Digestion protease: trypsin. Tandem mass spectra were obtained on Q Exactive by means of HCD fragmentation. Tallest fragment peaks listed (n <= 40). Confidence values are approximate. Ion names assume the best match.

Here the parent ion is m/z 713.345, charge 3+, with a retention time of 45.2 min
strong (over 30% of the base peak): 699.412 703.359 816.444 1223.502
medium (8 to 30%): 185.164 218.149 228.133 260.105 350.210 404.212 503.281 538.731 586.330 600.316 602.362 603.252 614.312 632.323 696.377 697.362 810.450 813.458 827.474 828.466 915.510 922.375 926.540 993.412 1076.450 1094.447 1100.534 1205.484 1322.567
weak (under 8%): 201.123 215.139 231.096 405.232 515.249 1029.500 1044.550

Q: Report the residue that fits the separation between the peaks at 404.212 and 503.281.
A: That is a gap of 99.069, so it matches valine (V) (residue mass 99.068).

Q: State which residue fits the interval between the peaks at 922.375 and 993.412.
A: The residue mass of alanine (A) is 71.037, which matches the gap of 71.037.

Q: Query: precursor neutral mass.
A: A neutral mass of 2137.013 Da follows from (m/z − 1.00728) × 3.

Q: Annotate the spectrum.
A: [(201.123, "y2-17"), (218.149, "y2"), (231.096, "int(TQ[+0.9840])"), (404.212, "y4"), (503.281, "y5"), (614.312, "y6-18"), (632.323, "y6"), (703.359, "y7"), (816.444, "y8"), (915.510, "y9"), (922.375, "b8"), (993.412, "b9"), (1044.550, "y10"), (1076.450, "b10-18"), (1205.484, "b11-18"), (1223.502, "b11"), (1322.567, "b12")]

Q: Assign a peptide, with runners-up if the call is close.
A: LPMFGC[+57.0215]TDATQ[+0.9840]VLAEVGEAK
Conf.: 98%